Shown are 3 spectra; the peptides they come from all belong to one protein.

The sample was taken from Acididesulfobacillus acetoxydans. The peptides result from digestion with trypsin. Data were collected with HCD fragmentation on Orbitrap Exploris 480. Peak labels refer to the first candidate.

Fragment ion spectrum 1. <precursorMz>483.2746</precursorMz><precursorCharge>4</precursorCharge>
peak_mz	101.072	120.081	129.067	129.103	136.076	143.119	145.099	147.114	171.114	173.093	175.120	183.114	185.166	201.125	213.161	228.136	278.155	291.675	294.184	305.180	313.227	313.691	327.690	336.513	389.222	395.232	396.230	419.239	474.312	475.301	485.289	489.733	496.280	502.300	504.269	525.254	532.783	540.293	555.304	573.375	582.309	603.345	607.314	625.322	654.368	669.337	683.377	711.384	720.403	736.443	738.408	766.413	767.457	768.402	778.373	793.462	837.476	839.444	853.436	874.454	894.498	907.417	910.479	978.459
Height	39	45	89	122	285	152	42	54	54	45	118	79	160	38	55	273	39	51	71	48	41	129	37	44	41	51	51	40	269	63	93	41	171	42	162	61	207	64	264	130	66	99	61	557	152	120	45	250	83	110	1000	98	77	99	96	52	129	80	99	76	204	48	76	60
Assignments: y1 (175.120), b5^2+ (278.155), b6^2+ (327.690), y9^3+ (336.513), y9^2+ (504.269), y10^2+ (532.783), y4 (540.293), b5 (555.304), y11^2+ (582.309), b6 (654.368), y5 (669.337), b7 (767.457), y6 (768.402), y7 (839.444), y8 (910.479)
Putative peptide: IRGNNVLVGPAAVEHLDR (prob. 0.99)

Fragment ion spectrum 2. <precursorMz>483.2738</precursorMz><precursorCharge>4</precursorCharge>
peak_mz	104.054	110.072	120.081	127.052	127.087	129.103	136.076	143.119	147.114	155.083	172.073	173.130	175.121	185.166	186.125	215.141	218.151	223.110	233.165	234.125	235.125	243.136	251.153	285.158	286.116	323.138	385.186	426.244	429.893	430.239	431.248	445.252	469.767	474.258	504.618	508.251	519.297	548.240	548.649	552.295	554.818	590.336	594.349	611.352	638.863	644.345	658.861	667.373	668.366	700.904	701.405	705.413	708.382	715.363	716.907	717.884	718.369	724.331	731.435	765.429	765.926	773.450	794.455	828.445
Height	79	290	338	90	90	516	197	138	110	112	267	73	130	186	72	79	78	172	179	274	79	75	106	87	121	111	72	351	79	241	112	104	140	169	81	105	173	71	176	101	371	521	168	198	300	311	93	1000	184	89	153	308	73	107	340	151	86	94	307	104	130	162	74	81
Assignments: immonium H (110.072), b2 (172.073), y1 (175.121), b3 (286.116), b4 (385.186), y11^3+ (426.244), y12^3+ (445.252), y7^2+ (469.767), y8^2+ (519.297), y9^2+ (554.818), y10^2+ (590.336), y11^2+ (638.863), y12-NH3^2+ (658.861), y12^2+ (667.373), y13^2+ (716.907), y14^2+ (773.450)
Putative peptide: GNNVLVGPAAVEHLDRLR (prob. 0.99)

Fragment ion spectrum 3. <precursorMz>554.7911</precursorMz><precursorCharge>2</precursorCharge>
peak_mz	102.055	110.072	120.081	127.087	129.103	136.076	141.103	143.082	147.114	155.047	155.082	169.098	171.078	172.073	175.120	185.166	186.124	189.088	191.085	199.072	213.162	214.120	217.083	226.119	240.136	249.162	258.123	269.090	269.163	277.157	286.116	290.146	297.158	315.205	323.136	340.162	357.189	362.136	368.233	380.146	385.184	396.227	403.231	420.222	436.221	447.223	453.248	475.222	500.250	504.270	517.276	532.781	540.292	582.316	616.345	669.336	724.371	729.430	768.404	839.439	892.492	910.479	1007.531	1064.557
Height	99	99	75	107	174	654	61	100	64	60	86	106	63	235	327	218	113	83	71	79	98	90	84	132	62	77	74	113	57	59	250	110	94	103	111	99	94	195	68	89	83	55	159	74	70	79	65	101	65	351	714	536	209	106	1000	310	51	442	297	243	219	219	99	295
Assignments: a1 (102.055), immonium Y (136.076), y1 (175.120), internal-LV-CO (185.166), internal-VN-CO (186.124), a2 (189.088), b2-H2O (199.072), internal-LV (213.162), internal-VN (214.120), b2 (217.083), internal-YL-CO (249.162), internal-YL (277.157), y2 (290.146), b3-H2O (362.136), b3 (380.146), y3 (403.231), b4-H2O (475.222), y4-NH3 (500.250), y4 (517.276), y5 (616.345), y6 (729.430), y7 (892.492)
Putative peptide: ESYLVNIDR (prob. 0.99)
Another precursor seems to contribute: GNNVLVGPAAVEHLDR/3 at m/z 554.30, with b2 (172.073), b3 (286.116), b4 (385.184), y4 (540.292), y5 (669.336), y6 (768.404), y7 (839.439), y8 (910.479), y9 (1007.531), y10 (1064.557)

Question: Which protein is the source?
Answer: Uncharacterized protein (DEACI_0292, A0A8S0XAB8).

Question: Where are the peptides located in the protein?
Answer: IRGNNVLVGPAAVEHLDR (132-149), GNNVLVGPAAVEHLDRLR (134-151), ESYLVNIDR (176-184).

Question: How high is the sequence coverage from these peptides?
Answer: 13% of the sequence (29 out of 220 residues).